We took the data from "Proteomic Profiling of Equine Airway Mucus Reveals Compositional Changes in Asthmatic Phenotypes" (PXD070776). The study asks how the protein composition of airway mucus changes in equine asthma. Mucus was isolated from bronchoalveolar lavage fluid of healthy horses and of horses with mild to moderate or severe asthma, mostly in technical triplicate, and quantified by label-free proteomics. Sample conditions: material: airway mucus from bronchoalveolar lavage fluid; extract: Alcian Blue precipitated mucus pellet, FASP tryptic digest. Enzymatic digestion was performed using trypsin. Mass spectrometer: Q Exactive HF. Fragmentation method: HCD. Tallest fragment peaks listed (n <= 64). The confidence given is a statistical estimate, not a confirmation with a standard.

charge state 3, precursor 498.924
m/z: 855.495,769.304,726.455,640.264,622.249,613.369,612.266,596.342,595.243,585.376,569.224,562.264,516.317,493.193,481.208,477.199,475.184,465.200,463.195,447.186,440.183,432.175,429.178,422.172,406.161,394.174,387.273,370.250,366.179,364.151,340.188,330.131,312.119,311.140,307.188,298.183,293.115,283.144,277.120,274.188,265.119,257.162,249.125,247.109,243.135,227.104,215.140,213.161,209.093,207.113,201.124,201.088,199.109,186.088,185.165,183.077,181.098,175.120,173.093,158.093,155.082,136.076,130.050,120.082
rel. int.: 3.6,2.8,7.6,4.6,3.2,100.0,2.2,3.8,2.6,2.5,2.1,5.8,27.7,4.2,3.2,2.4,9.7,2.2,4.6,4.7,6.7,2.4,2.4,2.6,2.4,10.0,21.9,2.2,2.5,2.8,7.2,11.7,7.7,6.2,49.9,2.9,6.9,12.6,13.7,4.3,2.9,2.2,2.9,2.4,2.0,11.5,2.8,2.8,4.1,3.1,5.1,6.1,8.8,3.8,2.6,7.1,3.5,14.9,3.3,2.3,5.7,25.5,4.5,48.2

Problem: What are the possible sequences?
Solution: EAEYFELPELVR (99%)

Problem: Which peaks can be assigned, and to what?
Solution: [(120.082, "imm. F"), (136.076, "imm. Y"), (158.093, "y1-NH3"), (173.093, "a2"), (175.120, "y1"), (183.077, "b2-H2O"), (185.165, "int. LV-CO"), (199.109, "int. PE-CO"), (201.088, "b2"), (209.093, "int. PE-H2O"), (213.161, "int. LV"), (215.140, "int. EL-CO"), (227.104, "int. PE"), (243.135, "int. EL"), (249.125, "int. FE-CO"), (257.162, "y2-NH3"), (265.119, "int. EY-CO"), (274.188, "y2"), (277.120, "int. FE"), (283.144, "int. YF-CO"), (293.115, "int. EY"), (298.183, "y5-H2O²⁺"), (307.188, "y5²⁺"), (311.140, "int. YF"), (312.119, "b3-H2O"), (330.131, "b3"), (340.188, "int. ELP"), (364.151, "int. AEY"), (370.250, "y3-NH3"), (387.273, "y3"), (422.172, "int. EYF-H2O"), (440.183, "int. EYF"), (465.200, "a4"), (475.184, "b4-H2O"), (493.193, "b4"), (516.317, "y4"), (569.224, "int. EYFE"), (596.342, "y5-NH3"), (612.266, "a5"), (613.369, "y5"), (622.249, "b5-H2O"), (640.264, "b5"), (726.455, "y6"), (769.304, "b6"), (855.495, "y7")]

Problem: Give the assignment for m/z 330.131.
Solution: Ion b3 is the peak at m/z 330.131: the first 3 residues (EAE), charge 1+.

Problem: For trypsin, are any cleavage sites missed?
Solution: None.

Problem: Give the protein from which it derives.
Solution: Potassium channel tetramerization domain containing 12 (KCTD12, A0A5F5PZS2), residues 116 to 127.